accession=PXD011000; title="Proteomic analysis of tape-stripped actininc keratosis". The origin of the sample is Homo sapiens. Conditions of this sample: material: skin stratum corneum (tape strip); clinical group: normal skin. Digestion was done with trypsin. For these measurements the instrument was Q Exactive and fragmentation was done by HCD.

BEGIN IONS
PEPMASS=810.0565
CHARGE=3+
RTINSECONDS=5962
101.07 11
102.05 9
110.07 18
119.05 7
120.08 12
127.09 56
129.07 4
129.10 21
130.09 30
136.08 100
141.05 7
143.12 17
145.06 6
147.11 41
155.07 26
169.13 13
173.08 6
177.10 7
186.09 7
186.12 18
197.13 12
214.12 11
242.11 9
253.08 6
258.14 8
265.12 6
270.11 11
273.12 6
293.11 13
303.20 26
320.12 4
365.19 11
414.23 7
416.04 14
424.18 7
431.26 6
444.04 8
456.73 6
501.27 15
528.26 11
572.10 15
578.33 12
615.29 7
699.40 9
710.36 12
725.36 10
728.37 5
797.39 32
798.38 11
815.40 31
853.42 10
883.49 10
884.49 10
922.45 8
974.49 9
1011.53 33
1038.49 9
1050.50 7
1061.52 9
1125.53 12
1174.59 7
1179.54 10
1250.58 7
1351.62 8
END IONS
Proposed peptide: (cam)-LGHYSLSPVYESGQQM(ox)FQGVK
Conf.: 40%
Competing matches: LGH(cam)YSLSPVYESGQQM(ox)FQGVK, 30%
Same sequence; the site is what is uncertain.
Observed mass: 2427.148 Da
Peak labels (first sequence): 101.07 is Imm-Q; 102.05 is Imm-E; 110.07 is Imm-H; 120.08 is Imm-F; 129.10 is y1-H2O; 130.09 is y1-NH3; 136.08 is Imm-Y; 143.12 is a1; 145.06 is internal SG; 147.11 is y1; 169.13 is internal PV-CO; 186.09 is internal GQ; 197.13 is internal PV; 265.12 is internal YE-CO; 273.12 is internal SGQ; 293.11 is internal YE; 303.20 is y3; 365.19 is b3; 414.23 is y4-NH3; 431.26 is y4; 456.73 is b8++; 528.26 is b4; 578.33 is y5; 615.29 is b5; 710.36 is b6-H2O; 725.36 is y6; 728.37 is b6; 797.39 is b7-H2O; 798.38 is y14-H2O++; 815.40 is b7; 853.42 is y7; 1011.53 is b9; 1038.49 is y9; 1125.53 is y10; 1174.59 is b10